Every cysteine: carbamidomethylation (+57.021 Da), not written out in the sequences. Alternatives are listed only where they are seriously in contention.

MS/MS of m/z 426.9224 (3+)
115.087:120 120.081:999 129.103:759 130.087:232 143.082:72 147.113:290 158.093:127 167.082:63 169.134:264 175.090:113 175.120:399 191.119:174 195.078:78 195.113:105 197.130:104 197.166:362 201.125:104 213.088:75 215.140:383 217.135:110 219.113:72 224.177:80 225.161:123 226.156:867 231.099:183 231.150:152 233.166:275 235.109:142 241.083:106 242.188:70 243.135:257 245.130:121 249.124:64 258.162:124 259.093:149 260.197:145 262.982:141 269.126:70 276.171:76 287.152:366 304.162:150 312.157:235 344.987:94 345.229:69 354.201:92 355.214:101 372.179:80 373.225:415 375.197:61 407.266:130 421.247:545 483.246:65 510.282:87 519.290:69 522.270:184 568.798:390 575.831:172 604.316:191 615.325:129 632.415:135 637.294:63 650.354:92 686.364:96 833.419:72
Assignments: {"imm. F": 120.081, "y1-H2O": 129.103, "y1-NH3": 130.087, "y1": 147.113, "b2-H2O": 224.177, "b2-NH3": 225.161, "b2": 242.188, "y2": 260.197, "b3-NH3": 354.201, "int LEE": 372.179, "int FPK": 373.225, "y3": 407.266, "precursor-NH3^3": 421.247, "b4-NH3": 483.246, "b8^2": 510.282, "y8^2": 519.290, "y9^2": 575.831, "y5": 632.415}
Likeliest peptide: KLEEFPKFIK 0.99
PTMs: none
Formula: C63H99N13O15
Monoisotopic mass: 1277.7384 Da
Error: +5.5 ppm
Share of listed intensity explained: 37%
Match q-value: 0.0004
Protein: Elongation factor 1-alpha (EF1-alpha, Q6BD10)
Organism: Mytilus galloprovincialis

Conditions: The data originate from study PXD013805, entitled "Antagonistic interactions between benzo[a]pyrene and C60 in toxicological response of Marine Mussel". The analysed material came from Mytilus galloprovincialis. Sample details: material: digestive gland. The proteins were cleaved with trypsin. Data were collected on LTQ Orbitrap Velos.